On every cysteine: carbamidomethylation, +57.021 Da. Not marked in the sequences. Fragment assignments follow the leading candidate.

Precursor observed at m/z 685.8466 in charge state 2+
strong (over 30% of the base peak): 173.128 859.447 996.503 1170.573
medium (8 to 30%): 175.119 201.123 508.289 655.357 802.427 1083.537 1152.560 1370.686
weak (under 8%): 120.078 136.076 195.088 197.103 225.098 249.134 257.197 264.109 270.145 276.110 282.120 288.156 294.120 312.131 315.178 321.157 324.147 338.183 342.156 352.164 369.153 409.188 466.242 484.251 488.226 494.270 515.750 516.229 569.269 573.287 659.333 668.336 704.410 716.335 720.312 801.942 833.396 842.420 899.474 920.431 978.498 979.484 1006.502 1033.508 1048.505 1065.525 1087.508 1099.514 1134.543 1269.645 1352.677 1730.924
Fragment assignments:
136.076: imm. Y
173.128: a2
175.119: y1
195.088: int HG
197.103: int SH-CO
201.123: b2
225.098: int SH
264.109: int SHG-H2O
270.145: b3-H2O
282.120: int SHG
288.156: b3
294.120: int SSH-H2O
312.131: int SSH
321.157: y2-NH3
338.183: y2
342.156: int HGF
352.164: int GFF
369.153: int SSHG
409.188: int GFFG
508.289: y4
569.269: b6
655.357: y5
716.335: b7
802.427: y6
842.420: y7-NH3
859.447: y7
920.431: b9
979.484: y8-NH3
996.503: y8
1033.508: b10
1065.525: y9-H2O
1083.537: y9
1152.560: y10-H2O
1170.573: y10
1269.645: y11
1370.686: prec
Proposed peptides:
1) TVSSHGFFGLYR, 0.99
PTMs: none
Chemical formula: C64H91N17O17
Error: +0.6 ppm
Share of listed intensity explained: 85%
Source protein: Citrate transport protein (g.42918, A0A1B6GPJ7)
Residues: 78-89
Order not fixed by the main ion series: none

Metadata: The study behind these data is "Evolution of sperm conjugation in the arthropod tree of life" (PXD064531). Experimental condition: organism: Cuerna striata; material: spermatostyles (pooled from several males); extract: SDS-PAGE gel slice, in-gel tryptic digest; fraction: gel slice 3. For digestion, trypsin was used. Measured on Orbitrap Fusion Lumos.